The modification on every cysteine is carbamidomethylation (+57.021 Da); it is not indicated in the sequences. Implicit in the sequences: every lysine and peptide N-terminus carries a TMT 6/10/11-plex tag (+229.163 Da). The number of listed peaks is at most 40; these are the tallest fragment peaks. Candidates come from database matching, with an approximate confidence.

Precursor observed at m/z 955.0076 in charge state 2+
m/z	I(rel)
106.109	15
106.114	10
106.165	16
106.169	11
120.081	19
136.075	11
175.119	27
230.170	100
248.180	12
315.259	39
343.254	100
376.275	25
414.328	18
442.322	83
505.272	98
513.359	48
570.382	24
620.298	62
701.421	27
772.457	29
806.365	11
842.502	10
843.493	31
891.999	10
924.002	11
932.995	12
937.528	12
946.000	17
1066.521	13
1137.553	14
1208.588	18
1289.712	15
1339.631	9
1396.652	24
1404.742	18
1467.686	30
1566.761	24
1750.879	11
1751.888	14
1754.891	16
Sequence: LVAGMAALFADDTATGR, 0.99
Modified residues: only the fixed ones | Calculated monoisotopic mass: 1907.9978 Da | Bonds covered: 11 of 16 | Measured neutral mass: 1908.001 Da
Peak identities: 175.119 (y1); 505.272 (y5); 620.298 (y6); 806.365 (y8); 1066.521 (y10); 1137.553 (y11); 1208.588 (y12); 1339.631 (y13); 1396.652 (y14); 1467.686 (y15); 1566.761 (y16); 343.254 (b1); 442.322 (b2); 513.359 (b3); 570.382 (b4); 701.421 (b5); 772.457 (b6); 843.493 (b7); 1289.712 (b11); 1404.742 (b12); 315.259 (a1); 414.328 (a2); 946.000 (precursor-H2O++); 120.081 (immonium F); 230.170 (whole tag)

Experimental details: Taxonomy: Oceanidesulfovibrio marinus. The protease here was trypsin. Data were collected with HCD fragmentation on Q Exactive Plus.